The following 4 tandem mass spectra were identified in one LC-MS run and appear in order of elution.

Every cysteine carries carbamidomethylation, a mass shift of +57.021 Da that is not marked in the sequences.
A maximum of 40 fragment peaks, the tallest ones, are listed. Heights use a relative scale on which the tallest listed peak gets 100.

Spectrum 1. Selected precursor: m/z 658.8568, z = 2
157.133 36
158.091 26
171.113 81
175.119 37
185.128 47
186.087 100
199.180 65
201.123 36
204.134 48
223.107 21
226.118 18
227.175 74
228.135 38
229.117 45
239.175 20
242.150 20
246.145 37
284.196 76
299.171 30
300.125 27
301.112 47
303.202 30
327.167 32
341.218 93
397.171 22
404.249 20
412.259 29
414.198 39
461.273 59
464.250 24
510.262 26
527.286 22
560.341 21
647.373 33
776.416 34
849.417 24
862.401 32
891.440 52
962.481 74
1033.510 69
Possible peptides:
  GILAADESVGTVGK, 0.99
Elemental formula: C56H97N15O21
Bonds covered: 11 of 13
Residues whose order the peaks leave open: G1-I2, G13-K14
Peak identities: 171.113 = b2, 204.134 = y2, 284.196 = b3, 303.202 = y3, 404.249 = y4, 461.273 = y5, 560.341 = y6, 647.373 = y7, 776.416 = y8, 891.440 = y9, 962.481 = y10, 1033.510 = y11

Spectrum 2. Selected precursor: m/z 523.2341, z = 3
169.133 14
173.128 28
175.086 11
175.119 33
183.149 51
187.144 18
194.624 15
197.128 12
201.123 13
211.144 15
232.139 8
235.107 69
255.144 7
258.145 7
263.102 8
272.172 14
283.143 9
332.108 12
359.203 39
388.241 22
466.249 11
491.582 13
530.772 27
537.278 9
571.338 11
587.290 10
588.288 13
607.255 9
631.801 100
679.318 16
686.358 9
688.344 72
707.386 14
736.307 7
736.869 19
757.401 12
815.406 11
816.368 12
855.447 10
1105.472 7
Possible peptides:
  DFTVSAMHGDMTQK, 0.90
Elemental formula: C65H102N18O23S2
Bonds covered: 4 of 13
Residues whose order the peaks leave open: D1-F2, T3-V4, S5-M7, G9-K14
Peak identities: 235.107 = a2, 258.145 = y2-NH3, 263.102 = b2, 679.318 = y6, 816.368 = y7, 1105.472 = y10

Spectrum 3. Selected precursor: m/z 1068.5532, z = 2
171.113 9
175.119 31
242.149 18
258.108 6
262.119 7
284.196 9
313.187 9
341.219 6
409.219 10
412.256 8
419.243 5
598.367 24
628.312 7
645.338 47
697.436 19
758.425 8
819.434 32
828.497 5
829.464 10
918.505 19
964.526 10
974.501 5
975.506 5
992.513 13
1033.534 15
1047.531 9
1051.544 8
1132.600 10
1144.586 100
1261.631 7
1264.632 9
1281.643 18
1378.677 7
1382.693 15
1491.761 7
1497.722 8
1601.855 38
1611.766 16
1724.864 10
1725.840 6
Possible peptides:
  VAIQLNDTHPSMAIPELMR, 0.99
Elemental formula: C92H154N26O28S2
Bonds covered: 14 of 18
Residues whose order the peaks leave open: V1-A2, S11-M12, P15-E16, L17-M18
Peak identities: 171.113 = b2, 175.119 = y1, 242.149 = IQ internal, 284.196 = b3, 313.187 = AIQ internal, 412.256 = b4, 419.243 = y3, 628.312 = y5-NH3, 645.338 = y5, 758.425 = y6, 829.464 = y7, 964.526 = a9, 974.501 = b9-H2O, 975.506 = b9-H2O isotope, 992.513 = b9, 1047.531 = y9, 1144.586 = y10, 1281.643 = y11, 1378.677 = b13, 1382.693 = y12, 1491.761 = b14, 1497.722 = y13, 1611.766 = y14

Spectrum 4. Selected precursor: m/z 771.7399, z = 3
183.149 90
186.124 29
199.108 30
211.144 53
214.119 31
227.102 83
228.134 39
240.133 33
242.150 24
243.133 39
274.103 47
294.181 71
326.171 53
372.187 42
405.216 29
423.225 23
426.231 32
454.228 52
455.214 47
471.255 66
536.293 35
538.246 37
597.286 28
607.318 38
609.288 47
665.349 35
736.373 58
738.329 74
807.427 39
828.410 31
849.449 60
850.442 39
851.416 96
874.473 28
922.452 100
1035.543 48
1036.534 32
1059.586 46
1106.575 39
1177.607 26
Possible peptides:
  SGELEAQLLQANPILEAFGNAK, 0.90
Elemental formula: C102H165N27O34
Bonds covered: 7 of 21
Residues whose order the peaks leave open: S1-E3, L4-L8, L9-N12, P13-I14, F18-K22
Peak identities: 274.103 = b3, 372.187 = y4-NH3, 536.293 = y5, 607.318 = y6, 736.373 = y7, 828.410 = b8, 849.449 = y8, 1059.586 = y10

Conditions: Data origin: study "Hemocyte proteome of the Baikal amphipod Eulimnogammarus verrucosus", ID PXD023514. Descriptive proteome of circulating hemocytes from the Lake Baikal endemic amphipod Eulimnogammarus verrucosus, to catalogue hemocyte proteins including immune-related ones. Two protein extracts were prepared, one with and one without SDS to improve membrane protein recovery, each measured in three technical replicates. The sample: organism: Eulimnogammarus verrucosus; material: hemocytes. enzyme=trypsin. The instrument was Q Exactive.